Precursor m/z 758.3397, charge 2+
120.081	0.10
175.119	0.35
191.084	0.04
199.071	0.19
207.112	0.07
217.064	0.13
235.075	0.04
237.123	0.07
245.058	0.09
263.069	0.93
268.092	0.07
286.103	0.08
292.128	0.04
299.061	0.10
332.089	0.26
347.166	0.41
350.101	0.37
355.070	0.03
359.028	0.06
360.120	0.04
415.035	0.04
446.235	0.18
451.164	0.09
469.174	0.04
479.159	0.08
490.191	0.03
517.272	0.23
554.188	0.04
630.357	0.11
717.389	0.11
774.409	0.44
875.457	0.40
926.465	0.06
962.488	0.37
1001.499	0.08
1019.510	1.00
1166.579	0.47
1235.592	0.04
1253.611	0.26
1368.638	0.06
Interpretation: M(+15.99)DSFGSTGSLAVGDR - confident
Monoisotopic mass: 1514.6671 Da | Matched intensity: 89% | Bond coverage: 13 of 14 | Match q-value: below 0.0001 | Protein: Aconitate hydratase A (acnA, Q0RP21) | Position in protein: 1-15
Annotation: {"175.119": "y(1)", "347.166": "y(3)", "446.235": "y(4)", "517.272": "y(5)", "630.357": "y(6)", "717.389": "y(7)", "774.409": "y(8)", "875.457": "y(9)", "962.488": "y(10)", "1019.510": "y(11)", "1166.579": "y(12)", "1253.611": "y(13)", "1368.638": "y(14)", "263.069": "b(2)", "350.101": "b(3)", "554.188": "b(5)", "1001.499": "y(11)-H2O", "1235.592": "y(13)-H2O", "199.071": "b(2)-CH4SO", "245.058": "b(2)-H2O", "286.103": "b(3)-CH4SO", "332.089": "b(3)-H2O", "479.159": "b(4)-H2O", "490.191": "b(5)-CH4SO", "235.075": "a(2)", "292.128": "SFG internal", "120.081": "imm(F)"}

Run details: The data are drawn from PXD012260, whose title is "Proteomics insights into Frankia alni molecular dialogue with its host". Sample source (organism): Frankia alni ACN14a. Sample details: strain: ACN14a. The protease used was trypsin. Which instrument? Q Exactive.